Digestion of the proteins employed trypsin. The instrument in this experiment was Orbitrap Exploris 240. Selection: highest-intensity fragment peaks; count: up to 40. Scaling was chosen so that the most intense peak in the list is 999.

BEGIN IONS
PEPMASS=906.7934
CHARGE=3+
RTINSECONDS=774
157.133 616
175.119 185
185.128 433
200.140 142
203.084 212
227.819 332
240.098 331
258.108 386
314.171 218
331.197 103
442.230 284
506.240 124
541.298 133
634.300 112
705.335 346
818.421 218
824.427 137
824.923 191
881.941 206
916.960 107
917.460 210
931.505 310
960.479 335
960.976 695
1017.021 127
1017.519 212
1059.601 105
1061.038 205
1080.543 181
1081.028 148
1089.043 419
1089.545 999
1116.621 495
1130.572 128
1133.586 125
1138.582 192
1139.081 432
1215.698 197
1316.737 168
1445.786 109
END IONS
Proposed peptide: AIEQVGSISAN[Deamidated]SDETVGKLIAQAMER 95%
Modifications: deamidation on N11 | Chemical formula: C113H192N32O43S | Calculated monoisotopic mass: 2717.3542 Da | Mass error: +1.5 ppm | Explained intensity: 83% | Backbone bonds with an ion: 21 of 25 | Observed mass: 2717.358 Da | Stretches of unproven order: A1-I2, S12-D13, A23-E25
Fragment annotation:
y21^2	1089.545
y18^2	960.976
a2	157.133
y10	1116.621
b2	185.128
y22^2	1139.081
int. EQ	258.108
y6	705.335
int. EQ-H2O	240.098
y8	931.505
b4	442.230
y7	818.421
b3	314.171
int. AM	203.084
y19^2	1017.519
y17^2	917.460
y16^2	881.941
y20^2	1061.038
y11	1215.698
y15^2 iso1	824.923
y1	175.119
y21-H2O^2	1080.543
y12	1316.737
y21-NH3^2	1081.028
y15^2	824.427
b5	541.298
y22-NH3^2	1130.572
b23-H2O^2	1133.586
y4	506.240
y5	634.300
y13	1445.786
y9	1059.601